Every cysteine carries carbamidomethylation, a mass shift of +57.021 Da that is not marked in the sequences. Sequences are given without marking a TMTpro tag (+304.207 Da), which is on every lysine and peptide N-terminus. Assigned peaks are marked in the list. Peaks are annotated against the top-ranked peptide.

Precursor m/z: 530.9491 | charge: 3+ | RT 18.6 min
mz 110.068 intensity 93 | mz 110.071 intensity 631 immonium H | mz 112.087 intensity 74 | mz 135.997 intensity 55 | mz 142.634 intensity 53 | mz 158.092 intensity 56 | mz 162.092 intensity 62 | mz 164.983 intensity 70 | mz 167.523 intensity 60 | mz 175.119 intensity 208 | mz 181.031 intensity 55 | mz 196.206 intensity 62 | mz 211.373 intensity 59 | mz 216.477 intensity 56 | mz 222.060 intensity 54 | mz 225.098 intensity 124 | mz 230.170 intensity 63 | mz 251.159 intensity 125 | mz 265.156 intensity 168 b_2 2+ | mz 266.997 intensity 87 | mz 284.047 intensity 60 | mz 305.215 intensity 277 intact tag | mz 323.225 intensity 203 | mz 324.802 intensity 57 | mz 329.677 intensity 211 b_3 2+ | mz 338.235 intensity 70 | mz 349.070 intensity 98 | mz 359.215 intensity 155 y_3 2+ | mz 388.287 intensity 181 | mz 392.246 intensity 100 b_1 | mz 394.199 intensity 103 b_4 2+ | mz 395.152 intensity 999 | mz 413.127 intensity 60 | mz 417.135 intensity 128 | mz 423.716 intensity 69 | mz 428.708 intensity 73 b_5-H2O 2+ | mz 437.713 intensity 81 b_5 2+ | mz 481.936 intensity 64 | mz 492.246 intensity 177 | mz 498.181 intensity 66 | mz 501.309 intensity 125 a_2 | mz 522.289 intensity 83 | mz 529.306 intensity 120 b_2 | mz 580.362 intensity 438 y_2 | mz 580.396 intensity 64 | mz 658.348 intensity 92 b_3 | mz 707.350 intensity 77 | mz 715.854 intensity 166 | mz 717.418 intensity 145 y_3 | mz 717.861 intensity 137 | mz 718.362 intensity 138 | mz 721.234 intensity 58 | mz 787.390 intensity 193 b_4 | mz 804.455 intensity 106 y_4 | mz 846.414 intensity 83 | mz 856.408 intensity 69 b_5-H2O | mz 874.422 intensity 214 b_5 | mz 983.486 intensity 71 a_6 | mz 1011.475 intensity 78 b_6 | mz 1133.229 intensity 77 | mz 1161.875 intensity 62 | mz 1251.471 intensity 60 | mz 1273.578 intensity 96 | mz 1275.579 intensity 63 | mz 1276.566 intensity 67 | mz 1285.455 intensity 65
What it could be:
1) SHEESHKE (confidence 98%)
PTMs: only the fixed ones
Calculated mass: 1589.8295 Da
Precursor mass error: -2.5 ppm
Explained intensity: 41%
Cleavages seen: 6 of 7
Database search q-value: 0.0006
Protein match: Protein S100-A8 (S100A8, P05109)
Protein's organism: Homo sapiens

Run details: organism=Homo sapiens. Protease used: trypsin. The instrument was Orbitrap Exploris 480, and the fragmentation method was HCD.